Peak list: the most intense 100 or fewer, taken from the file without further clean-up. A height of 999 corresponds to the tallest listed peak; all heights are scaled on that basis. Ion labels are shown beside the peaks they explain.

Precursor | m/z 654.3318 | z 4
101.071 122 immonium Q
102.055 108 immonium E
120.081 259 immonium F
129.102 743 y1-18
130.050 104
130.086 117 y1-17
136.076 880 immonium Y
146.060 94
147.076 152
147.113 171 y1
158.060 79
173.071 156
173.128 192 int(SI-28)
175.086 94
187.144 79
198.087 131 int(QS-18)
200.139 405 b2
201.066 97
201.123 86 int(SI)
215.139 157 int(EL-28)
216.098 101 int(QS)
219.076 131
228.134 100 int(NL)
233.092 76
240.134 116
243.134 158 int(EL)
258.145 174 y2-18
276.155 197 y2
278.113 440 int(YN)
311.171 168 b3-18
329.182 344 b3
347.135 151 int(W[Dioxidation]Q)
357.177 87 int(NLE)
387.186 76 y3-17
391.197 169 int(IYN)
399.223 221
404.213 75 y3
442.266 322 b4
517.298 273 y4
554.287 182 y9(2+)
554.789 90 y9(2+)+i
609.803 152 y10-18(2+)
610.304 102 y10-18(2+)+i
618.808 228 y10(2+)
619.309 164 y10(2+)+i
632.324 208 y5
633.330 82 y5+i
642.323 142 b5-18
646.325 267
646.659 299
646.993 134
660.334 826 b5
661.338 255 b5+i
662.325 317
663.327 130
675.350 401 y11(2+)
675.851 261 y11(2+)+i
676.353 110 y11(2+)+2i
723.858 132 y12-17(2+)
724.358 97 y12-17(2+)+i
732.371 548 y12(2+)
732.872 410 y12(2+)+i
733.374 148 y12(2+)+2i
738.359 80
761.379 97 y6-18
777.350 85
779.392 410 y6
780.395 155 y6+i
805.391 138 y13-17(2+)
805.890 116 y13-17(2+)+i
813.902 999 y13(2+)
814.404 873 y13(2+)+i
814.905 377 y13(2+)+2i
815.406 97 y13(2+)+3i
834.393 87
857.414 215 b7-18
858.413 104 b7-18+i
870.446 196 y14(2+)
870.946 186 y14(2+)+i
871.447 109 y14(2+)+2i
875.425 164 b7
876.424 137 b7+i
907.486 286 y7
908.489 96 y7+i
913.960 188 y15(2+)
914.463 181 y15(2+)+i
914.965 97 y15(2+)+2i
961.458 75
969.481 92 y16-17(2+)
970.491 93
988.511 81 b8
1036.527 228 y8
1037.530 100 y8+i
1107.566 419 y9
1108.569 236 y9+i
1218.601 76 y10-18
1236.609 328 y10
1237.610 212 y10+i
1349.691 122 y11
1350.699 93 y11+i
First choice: AKELW[Dioxidation]QSIYNLEAEKFDLQEK [0.90]
Modifications: dioxidation on W5
Molecular formula: C118H180N28O39
Monoisotopic mass: 2613.2962 Da
Error: +0.7 ppm
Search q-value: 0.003
Residues the ladder does not order: A1-K2

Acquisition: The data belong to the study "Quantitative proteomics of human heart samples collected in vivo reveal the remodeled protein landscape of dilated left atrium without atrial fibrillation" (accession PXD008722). The sample material stems from Homo sapiens. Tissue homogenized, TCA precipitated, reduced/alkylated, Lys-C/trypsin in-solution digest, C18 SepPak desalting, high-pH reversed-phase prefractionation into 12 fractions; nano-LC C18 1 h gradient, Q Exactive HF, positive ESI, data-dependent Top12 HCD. Recorded for this sample: material: right atrium biopsy; clinical group: mitral valve regurgitation; fraction: 9. Protein cleavage by trypsin. Fragmentation used: HCD.